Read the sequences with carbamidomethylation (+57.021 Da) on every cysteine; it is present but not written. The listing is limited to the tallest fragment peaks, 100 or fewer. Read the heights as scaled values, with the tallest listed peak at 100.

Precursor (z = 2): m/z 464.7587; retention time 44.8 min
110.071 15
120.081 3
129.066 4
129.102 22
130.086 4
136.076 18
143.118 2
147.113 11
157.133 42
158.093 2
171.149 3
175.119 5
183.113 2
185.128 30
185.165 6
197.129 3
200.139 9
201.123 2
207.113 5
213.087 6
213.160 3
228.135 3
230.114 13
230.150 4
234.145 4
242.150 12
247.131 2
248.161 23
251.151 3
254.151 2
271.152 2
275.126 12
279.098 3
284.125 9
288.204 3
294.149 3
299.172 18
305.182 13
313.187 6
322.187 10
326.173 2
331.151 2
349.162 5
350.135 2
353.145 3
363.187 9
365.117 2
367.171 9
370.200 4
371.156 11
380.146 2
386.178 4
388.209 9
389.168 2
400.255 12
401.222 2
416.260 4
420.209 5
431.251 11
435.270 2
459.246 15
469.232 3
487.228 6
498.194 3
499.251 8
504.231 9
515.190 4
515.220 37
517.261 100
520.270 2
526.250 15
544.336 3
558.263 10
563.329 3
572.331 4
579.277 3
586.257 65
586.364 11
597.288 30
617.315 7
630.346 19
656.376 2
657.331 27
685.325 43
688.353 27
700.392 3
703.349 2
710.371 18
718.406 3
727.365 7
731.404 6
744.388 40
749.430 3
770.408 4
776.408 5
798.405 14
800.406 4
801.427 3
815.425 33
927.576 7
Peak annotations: 517.26 is y5 | 157.13 is a2 | 744.39 is y7 | 815.43 is y8 | 185.13 is b2 | 129.10 is y1-H2O | 630.35 is y6 | 299.17 is b3 | 798.41 is y8-NH3 | 305.18 is y3 | 371.16 is internal PDAS | 147.11 is y1 | 284.13 is internal PDA | 499.25 is y5-H2O | 727.37 is y7-NH3 | 420.21 is y4 | 234.15 is y2 | 130.09 is y1-NH3 | 326.17 is internal LPD
Peptide candidates: {"LANLPDASK": 0.99}
Modifications: none; Elemental formula: C40H69N11O14; Share of listed intensity explained: 37%; Backbone bonds with an ion: 8 of 8; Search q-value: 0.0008; Measured neutral mass: 927.503 Da
Likely co-fragmented peptide: NRDEAVLAYDTK [z=3] - 248.16 is y2 | 271.15 is b2 | 363.19 is y3 | 386.18 is b3 | 515.22 is b4 | 526.25 is y4 | 586.26 is b5 | 597.29 is y5 | 685.33 is b6 | 710.37 is y6

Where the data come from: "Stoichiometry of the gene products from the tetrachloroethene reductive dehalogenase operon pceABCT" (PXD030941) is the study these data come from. Proteolytic enzyme: trypsin. MS/MS acquired on Orbitrap Exploris 480.